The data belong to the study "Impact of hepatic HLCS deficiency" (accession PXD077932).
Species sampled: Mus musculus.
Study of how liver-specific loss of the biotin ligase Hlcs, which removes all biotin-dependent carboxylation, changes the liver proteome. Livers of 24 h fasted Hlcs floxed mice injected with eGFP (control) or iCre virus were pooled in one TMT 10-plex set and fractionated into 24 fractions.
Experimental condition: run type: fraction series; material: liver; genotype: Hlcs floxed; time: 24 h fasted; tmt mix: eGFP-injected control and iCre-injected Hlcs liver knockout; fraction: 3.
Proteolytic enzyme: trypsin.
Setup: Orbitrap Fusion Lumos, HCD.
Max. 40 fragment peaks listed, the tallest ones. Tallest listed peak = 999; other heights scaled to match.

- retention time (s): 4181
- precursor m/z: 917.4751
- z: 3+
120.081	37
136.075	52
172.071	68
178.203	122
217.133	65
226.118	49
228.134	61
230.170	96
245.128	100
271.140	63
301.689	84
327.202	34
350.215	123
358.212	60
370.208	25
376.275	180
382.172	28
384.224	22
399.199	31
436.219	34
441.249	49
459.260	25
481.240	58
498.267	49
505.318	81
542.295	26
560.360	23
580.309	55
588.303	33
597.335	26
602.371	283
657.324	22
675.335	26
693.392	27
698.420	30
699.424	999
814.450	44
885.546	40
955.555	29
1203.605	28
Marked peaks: 376.28 y(1); 505.32 y(2); 602.37 y(3); 301.69 y(3)++; 699.42 y(4); 350.22 y(4)++; 814.45 y(5); 1203.61 y(9); 172.07 b(2); 271.14 b(3); 399.20 b(4); 498.27 b(5); 597.34 b(6); 382.17 b(4)-NH3; 481.24 b(5)-NH3; 580.31 b(6)-NH3; 693.39 b(7)-NH3; 217.13 PF-CO internal; 228.13 VQ internal; 245.13 PF internal; 327.20 VQV internal; 358.21 IPF internal; 459.26 PFLT internal; 588.30 PFLTE internal; 675.34 PFLTES internal; 120.08 immonium F; 136.08 immonium Y; 230.17 cleaved tag
Candidate: GNVQVVIPFLTESYSSSQDPPEK[TMT6plex]
Confidence: confident
Modified residues: a TMT 6/10/11-plex tag on K23
Theoretical neutral mass: 2749.4013 Da
Mass error: +0.8 ppm
Share of listed intensity explained: 86%
Backbone bonds with an ion: 11 of 22
From protein: Ubiquitin-like modifier-activating enzyme 1 (Uba1, Q02053)
Location: 605-627
Organism: Mus musculus
Precursor neutral mass: 2749.403 Da
Order taken from the database: G1-N2, I7-Y14, S15-Q18